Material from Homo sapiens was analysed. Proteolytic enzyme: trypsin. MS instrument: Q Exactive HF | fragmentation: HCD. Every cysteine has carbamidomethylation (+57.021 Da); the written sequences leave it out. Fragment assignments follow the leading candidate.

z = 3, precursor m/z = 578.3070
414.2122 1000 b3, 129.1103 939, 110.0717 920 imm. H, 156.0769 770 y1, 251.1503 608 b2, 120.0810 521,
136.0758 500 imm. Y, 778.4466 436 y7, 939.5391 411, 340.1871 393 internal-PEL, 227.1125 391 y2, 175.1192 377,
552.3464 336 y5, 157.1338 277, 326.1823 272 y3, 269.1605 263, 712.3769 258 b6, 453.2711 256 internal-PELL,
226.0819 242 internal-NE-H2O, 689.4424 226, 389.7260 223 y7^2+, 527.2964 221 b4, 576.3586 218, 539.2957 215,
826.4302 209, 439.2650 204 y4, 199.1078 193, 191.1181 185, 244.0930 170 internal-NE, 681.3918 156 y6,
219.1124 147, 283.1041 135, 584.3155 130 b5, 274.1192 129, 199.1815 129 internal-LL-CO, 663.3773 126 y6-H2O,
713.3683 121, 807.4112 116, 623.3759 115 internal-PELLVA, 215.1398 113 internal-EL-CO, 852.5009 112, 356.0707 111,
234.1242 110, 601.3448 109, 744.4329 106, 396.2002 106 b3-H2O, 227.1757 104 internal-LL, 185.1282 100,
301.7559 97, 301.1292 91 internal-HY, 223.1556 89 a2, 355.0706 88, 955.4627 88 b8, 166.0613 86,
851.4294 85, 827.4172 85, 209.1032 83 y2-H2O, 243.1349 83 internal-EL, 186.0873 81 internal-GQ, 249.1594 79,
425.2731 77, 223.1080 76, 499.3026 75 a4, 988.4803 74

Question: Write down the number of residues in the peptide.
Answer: A total of 15 residues.

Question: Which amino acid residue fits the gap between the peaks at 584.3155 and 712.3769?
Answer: The interval measures 128.0614 and matches glutamine (Q), residue mass 128.0586.

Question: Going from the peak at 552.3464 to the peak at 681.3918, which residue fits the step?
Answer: Gap: 129.0454 | Match: glutamate (E) | Residue mass: 129.0426

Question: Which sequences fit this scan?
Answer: IHYIGQNEPELLVAH
Posterior probability: 99%
Not ruled out: none close

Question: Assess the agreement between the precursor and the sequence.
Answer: That is an error of +2.7 ppm, since the calculated m/z is 578.3054.

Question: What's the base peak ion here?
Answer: The peak at m/z 414.2122 is b3: the first 3 residues (IHY), charge 1+.

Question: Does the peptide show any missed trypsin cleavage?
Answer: Missed cleavages: none.